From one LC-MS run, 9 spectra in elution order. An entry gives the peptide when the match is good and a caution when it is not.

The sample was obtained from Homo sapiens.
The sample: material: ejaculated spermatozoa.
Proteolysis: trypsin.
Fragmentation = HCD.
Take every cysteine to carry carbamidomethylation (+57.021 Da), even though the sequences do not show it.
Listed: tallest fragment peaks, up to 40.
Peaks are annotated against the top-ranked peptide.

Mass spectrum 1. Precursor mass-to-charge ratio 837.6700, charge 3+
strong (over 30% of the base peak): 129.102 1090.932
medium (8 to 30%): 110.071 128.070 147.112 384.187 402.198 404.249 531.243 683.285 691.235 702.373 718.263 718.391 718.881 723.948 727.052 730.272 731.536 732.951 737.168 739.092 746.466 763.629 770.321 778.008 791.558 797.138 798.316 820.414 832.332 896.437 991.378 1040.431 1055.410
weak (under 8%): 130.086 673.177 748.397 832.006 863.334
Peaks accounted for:
ion	m/z
imm H	110.071
y1-H2O	129.102
y1-NH3	130.086
y1	147.112
b4-H2O	384.187
b4	402.198
b5	531.243
y6	683.285
b7-H2O	770.321
y7	798.316
precursor-NH3 3+	832.006
y9	1040.431
y17 2+	1055.410
y18 2+	1090.932
Interpretation: SDKAEEQCQ[Deamidated]EHQELDCTSGMK (30%); or SDKAEEQCQEHQ[Deamidated]ELDCTSGMK (30%); or SDKAEEQ[Deamidated]CQEHQELDCTSGMK (25%)
The site of the modification is ambiguous.
Taxon: Homo sapiens

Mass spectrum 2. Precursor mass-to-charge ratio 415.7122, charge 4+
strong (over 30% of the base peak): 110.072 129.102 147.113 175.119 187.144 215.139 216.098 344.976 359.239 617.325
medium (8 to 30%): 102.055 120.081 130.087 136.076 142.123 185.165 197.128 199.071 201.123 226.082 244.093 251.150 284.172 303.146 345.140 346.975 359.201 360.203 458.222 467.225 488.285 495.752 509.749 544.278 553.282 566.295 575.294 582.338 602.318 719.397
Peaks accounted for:
ion	m/z
imm E	102.055
imm H	110.072
y1-H2O	129.102
y1-NH3	130.087
y1	147.113
a2	187.144
b2-H2O	197.128
b2	215.139
y2	284.172
internal TNE	345.140
y6 2+	360.203
b4	458.222
y9-H2O 2+	495.752
y10-H2O 2+	544.278
y10 2+	553.282
y5	582.338
y6	719.397
Interpretation: ITNEPPTGMHANLHK (99%)
Monoisotopic mass: 1658.8199 Da
Precursor error: -0.1 ppm
Intensity explained: 46%
Residues whose order the peaks leave open: I1-T2, N3-E4, P6-M9, A11-L13

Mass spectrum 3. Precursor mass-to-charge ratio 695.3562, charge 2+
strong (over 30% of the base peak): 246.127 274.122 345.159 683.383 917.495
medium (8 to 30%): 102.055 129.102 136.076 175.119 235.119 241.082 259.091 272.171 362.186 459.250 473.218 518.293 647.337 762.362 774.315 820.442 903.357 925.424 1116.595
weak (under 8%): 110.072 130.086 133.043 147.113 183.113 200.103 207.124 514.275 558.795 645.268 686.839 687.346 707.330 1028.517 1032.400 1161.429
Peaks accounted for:
ion	m/z
imm H	110.072
a1	133.043
y1	175.119
internal AQ	200.103
internal PH-CO	207.124
internal PH	235.119
a2	246.127
y2	272.171
b2	274.122
b3	345.159
y9 2+	459.250
b4	473.218
y10-H2O 2+	514.275
y11 2+	558.795
y7	683.383
precursor-NH3 2+	686.839
precursor-NH3 2+ isotope	687.346
b6	707.330
y8	820.442
y9	917.495
y11	1116.595
Interpretation: CLAQPHPGTGVPR (99%)
Monoisotopic mass: 1388.6983 Da
Precursor error: -0.3 ppm
Intensity explained: 67%
Taxon: Homo sapiens
Residues whose order the peaks leave open: C1-L2, P7-V11

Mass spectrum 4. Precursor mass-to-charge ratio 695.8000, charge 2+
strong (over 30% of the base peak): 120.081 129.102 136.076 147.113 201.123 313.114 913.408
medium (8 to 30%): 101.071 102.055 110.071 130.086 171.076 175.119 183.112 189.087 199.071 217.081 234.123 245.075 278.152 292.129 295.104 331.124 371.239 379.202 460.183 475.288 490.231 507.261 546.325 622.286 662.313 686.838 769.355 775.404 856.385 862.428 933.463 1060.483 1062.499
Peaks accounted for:
ion	m/z
imm Q	101.071
a1	102.055
imm F	120.081
y1-H2O	129.102
y1-NH3	130.086
y1	147.113
a2	189.087
b2-H2O	199.071
b2	217.081
y2	278.152
internal FGS	292.129
b3-H2O	313.114
b3	331.124
y3	379.202
b4-H2O	460.183
y4-NH3	490.231
y4	507.261
y5	622.286
y6	769.355
y7	856.385
y8	913.408
y9	1060.483
Interpretation: ESNFGSFDQTMK (99%)
Monoisotopic mass: 1389.5871 Da
Precursor error: -1.2 ppm
Intensity explained: 62%
Taxon: Homo sapiens
Residues whose order the peaks leave open: E1-S2

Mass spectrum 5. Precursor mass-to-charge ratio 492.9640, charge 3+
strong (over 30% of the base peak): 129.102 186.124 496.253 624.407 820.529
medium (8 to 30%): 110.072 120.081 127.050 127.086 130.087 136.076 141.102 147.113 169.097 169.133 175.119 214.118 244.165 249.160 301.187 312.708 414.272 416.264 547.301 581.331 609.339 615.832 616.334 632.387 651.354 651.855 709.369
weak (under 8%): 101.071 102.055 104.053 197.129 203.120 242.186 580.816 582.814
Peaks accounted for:
ion	m/z
y1-H2O	129.102
y1-NH3	130.087
y1	147.113
a2	186.124
b2	214.118
y2	244.165
y3	301.187
y6 2+	312.708
y4	414.272
y6	624.407
y12 2+	632.387
y8	820.529
Interpretation: NVSN[Deamidated]LKPVPLIGPK (99%)
Monoisotopic mass: 1475.8712 Da
Precursor error: -0.7 ppm
Intensity explained: 52%
Taxon: Homo sapiens
Residues whose order the peaks leave open: N1-V2, S3-K6, P7-V8, P9-L10

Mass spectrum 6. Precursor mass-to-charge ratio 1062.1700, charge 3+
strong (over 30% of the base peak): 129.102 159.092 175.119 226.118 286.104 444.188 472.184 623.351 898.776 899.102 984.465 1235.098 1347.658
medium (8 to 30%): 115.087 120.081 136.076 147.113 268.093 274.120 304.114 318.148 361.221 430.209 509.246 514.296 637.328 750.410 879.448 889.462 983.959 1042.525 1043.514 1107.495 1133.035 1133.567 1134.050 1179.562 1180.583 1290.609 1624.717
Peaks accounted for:
ion	m/z
imm F	120.081
imm Y	136.076
imm W	159.092
y1	175.119
internal PQ	226.118
internal SW	274.120
b3-H2O	286.104
b3	304.114
internal PQGF	430.209
b4-H2O	472.184
y5	637.328
y6	750.410
y7	879.448
y16 2+	983.959
y16 2+ isotope	984.465
y8	1042.525
y19 2+	1133.035
y9	1179.562
y21 2+	1235.098
y10-NH3	1290.609
y23 2+	1347.658
y13	1624.717
Interpretation: ESSWPQGFGQLTQLGMEQHYELGEYIR as its M+1 isotope (90%)
Monoisotopic mass: 3182.4767 Da
Intensity explained: 59%
Taxon: Homo sapiens
Residues whose order the peaks leave open: E1-S3, P5-Q6, G7-F8, G9-L11, T12-L14, G15-Q18, G23-I26

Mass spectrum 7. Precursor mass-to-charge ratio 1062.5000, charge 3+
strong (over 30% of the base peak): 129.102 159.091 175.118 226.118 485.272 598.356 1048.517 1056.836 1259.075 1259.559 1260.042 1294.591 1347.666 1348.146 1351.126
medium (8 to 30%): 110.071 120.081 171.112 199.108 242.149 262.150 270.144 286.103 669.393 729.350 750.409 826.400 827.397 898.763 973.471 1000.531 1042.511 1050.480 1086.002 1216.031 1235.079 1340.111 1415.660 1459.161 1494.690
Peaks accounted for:
ion	m/z
a2	171.112
y1	175.118
b2	199.108
a3	242.149
y2	262.150
b3	270.144
b5	485.272
b6	598.356
b7	669.393
precursor-NH3 3+	1056.836
y23 2+	1259.075
y24 2+	1294.591
y25 2+	1351.126
Interpretation: TPASKIASEMAYEAVELTAAEMRGTGEESR (60%)

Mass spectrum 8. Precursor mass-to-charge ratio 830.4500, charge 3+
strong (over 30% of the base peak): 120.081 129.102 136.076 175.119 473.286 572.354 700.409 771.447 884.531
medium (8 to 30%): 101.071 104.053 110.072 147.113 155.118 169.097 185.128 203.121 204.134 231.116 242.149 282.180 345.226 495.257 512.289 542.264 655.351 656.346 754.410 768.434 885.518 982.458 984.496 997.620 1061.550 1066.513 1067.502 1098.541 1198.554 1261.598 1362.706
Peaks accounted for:
ion	m/z
imm Q	101.071
imm M	104.053
imm Y	136.076
internal PA	169.097
y1	175.119
internal AL	185.128
a2	203.121
b2	231.116
internal LQ	242.149
internal PAL	282.180
y3	345.226
y4	473.286
b5	512.289
internal PALME	542.264
y5	572.354
internal PALMEI	655.351
y6	700.409
y7	771.447
y8	884.531
y9	997.620
Interpretation: VMPALMEILQSDYILAQVQAVR as its M+1 isotope (90%)
Monoisotopic mass: 2487.3229 Da
Intensity explained: 66%
Taxon: Homo sapiens
Residues whose order the peaks leave open: V1-M2, P3-L5, M6-Y13, A20-V21

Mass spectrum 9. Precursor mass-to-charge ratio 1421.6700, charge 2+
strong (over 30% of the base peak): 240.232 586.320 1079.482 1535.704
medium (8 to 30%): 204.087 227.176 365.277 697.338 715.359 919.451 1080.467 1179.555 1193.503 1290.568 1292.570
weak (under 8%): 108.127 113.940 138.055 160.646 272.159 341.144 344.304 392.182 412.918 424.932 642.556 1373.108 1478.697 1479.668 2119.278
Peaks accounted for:
ion	m/z
b2	227.176
internal LAS	272.159
internal PDQ	341.144
y5	586.320
y6-H2O	697.338
y6	715.359
y8	919.451
y9	1079.482
y11	1292.570
y13	1478.697
y14	1535.704
Interpretation: ILASSCCSSNILGSVNVCGFEPDQVK as its M+1 isotope (90%)
Monoisotopic mass: 2840.3143 Da
Intensity explained: 56%
Taxon: Homo sapiens
Residues whose order the peaks leave open: A3-L12, S14-V15, N16-V17, G19-F20, P22-K26